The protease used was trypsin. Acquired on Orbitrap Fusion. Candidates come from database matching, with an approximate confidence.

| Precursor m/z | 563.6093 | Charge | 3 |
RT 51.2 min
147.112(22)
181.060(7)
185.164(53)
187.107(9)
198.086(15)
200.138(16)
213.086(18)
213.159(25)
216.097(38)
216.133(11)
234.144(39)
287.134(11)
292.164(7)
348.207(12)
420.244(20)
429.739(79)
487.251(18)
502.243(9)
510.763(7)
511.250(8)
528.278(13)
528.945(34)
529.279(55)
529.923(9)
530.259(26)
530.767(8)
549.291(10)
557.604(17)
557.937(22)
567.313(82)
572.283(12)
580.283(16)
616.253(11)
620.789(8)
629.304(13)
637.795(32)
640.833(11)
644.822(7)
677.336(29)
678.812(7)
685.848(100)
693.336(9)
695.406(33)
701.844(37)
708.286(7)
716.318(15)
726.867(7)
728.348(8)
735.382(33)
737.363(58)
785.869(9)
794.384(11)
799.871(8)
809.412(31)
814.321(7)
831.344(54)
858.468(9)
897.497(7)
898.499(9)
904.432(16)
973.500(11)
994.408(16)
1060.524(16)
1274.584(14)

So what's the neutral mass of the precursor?
1687.806 Da, from (m/z − 1.00728) × 3.

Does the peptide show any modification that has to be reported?
No reportable modification.

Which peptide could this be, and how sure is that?
TNAKDADDYKFSVSK, 99%

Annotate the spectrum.
147.11: y1, 187.11: int(SV), 198.09: b2-H2O, 200.14: int(AK), 216.10: b2, 216.13: y2-H2O, 234.14: y2, 287.13: b3, 292.16: int(YK), 348.21: y6 2+, 420.24: y4, 429.74: y7 2+, 487.25: y8 2+, 529.92: y14 3+, 530.26: b5, 557.60: parent-H2O 3+, 557.94: parent-NH3 3+, 567.31: y5, 580.28: y10 2+, 637.80: y11 2+, 693.34: y12-NH3 2+, 695.41: y6, 701.84: y12 2+, 716.32: b7, 737.36: y13 2+, 785.87: y14-NH3 2+, 794.38: y14 2+, 814.32: b8-NH3, 831.34: b8, 858.47: y7, 973.50: y8, 994.41: b9, 1274.58: y11